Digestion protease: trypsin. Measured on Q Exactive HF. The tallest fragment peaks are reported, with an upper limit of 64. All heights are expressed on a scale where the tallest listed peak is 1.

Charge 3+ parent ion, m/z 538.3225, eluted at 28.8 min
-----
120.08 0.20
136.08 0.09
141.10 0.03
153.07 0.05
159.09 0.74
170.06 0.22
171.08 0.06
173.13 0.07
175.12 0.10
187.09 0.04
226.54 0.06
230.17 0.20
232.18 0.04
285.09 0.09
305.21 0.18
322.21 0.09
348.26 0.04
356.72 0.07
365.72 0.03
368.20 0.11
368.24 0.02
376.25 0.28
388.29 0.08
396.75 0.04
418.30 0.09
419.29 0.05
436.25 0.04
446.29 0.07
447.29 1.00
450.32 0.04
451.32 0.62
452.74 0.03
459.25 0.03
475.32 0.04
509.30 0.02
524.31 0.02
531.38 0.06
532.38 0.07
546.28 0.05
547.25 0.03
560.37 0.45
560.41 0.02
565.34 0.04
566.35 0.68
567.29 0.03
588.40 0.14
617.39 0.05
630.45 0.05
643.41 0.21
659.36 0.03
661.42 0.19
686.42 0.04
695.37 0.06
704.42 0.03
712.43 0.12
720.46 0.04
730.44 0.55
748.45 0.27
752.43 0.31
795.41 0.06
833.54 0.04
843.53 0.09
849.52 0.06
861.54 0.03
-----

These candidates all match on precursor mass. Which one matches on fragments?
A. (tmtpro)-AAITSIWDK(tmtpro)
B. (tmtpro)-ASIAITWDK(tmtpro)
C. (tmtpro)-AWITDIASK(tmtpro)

A, sequence (tmtpro)-AAITSIWDK(tmtpro).

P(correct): 99%
Fragment assignments: b2 at 447.29; immonium W at 159.09; y2 at 566.35; y1 at 451.32; b5-H2O at 730.44; b3 at 560.37; y3 at 752.43; b1 at 376.25; b5 at 748.45; b4-H2O at 643.41; b4 at 661.42; intact tag at 305.21; y3-NH3^2 at 368.20; b6-H2O at 843.53; a3 at 532.38; a2 at 419.29; a5 at 720.46; a1 at 348.26; a6 at 833.54; b6 at 861.54